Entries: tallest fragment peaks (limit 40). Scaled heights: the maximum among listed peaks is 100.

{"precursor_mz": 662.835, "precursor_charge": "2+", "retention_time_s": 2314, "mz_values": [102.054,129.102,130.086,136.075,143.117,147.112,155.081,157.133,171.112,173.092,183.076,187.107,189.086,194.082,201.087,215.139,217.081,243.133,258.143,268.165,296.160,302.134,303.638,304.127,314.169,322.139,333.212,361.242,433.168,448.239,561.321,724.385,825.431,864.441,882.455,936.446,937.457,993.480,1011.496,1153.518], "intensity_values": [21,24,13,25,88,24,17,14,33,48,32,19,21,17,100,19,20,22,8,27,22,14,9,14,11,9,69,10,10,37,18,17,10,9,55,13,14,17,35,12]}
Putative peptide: EAIEGTYIDK(+58.01)K
Confidence: 75%
Precursor neutral mass: 1323.655 Da
Fragment assignments: 102.05: a(1); 129.10: y(1)-H2O; 130.09: y(1)-NH3; 136.08: Y immonium; 147.11: y(1); 173.09: a(2); 183.08: b(2)-H2O; 201.09: b(2); 215.14: IE-CO internal; 243.13: IE internal; 296.16: b(3)-H2O; 302.13: DK(+58.01) internal; 304.13: GTY-H2O internal; 314.17: b(3); 322.14: GTY internal; 333.21: y(2); 448.24: y(3); 561.32: y(4); 724.39: y(5); 825.43: y(6); 864.44: y(7)-H2O; 882.46: y(7); 993.48: y(8)-H2O; 1011.50: y(8)

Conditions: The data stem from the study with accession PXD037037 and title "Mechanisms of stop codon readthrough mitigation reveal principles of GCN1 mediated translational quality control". The study covers Caenorhabditis elegans and Homo sapiens. The peptides result from digestion with trypsin. MS/MS on Q Exactive HF, fragmentation by HCD.